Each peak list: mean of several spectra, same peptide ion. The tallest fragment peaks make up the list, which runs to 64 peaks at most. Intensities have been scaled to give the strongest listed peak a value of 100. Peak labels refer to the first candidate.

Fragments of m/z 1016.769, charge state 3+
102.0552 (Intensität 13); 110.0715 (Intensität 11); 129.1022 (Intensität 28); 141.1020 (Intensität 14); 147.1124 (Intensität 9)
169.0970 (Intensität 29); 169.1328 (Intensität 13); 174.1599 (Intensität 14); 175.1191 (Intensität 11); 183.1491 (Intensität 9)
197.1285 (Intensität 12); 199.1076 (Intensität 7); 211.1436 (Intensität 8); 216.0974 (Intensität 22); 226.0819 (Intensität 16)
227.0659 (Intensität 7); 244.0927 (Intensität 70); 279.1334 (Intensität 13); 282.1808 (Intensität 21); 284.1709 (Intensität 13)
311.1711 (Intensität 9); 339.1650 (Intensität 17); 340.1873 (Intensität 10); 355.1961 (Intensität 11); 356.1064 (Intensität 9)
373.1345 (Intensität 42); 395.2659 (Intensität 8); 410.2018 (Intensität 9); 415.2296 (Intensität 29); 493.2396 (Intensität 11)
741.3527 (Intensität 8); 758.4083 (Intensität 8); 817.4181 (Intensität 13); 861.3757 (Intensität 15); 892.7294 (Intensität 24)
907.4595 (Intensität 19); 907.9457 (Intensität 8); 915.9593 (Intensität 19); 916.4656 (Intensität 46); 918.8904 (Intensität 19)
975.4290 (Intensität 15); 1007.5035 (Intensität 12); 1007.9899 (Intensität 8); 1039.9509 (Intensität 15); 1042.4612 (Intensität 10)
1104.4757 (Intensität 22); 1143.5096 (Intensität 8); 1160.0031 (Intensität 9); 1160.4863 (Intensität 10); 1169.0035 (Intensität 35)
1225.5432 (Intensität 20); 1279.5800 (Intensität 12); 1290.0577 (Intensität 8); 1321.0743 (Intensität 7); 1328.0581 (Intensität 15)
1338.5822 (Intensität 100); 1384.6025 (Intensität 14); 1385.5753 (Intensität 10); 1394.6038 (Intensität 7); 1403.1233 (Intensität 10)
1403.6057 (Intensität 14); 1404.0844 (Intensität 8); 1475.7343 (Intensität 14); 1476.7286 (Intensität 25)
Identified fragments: 175.1191 is y1 +R, 817.4181 is y6, 861.3757 is y14^2+, 918.8904 is y15^2+ +D, 975.4290 is y16^2+ +L, 1039.9509 is y17^2+ +E, 1104.4757 is y18^2+ +E, 1169.0035 is y19^2+ +E, 1225.5432 is y20^2+ +I, 1290.0577 is y21^2+ +E, 1338.5822 is y22^2+ +P, 892.7294 is y22^3+, 1403.1233 is y23^2+ +E, 244.0927 is b2 +NE, 373.1345 is b3 +E, 1160.0031 is y19-H2O^2+, 1160.4863 is y19-NH3^2+, 1394.6038 is y23-NH3^2+, 226.0819 is b2-H2O, 227.0659 is b2-NH3, 356.1064 is b3-NH3, 216.0974 is a2, 340.1873 is internal PEI, 102.0552 is E immonium, 1403.6057 is y23^2+ isotope, 1404.0844 is y23^2+ 2nd isotope
Candidate peptides: {"NEEPEIEEELDESEDETVDEERVER": "50%", "NEEPEIEEEIDESEDETVDEERVER": "50%"}

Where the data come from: The sample was sourced from Escherichia coli. Ions fragmented via HCD.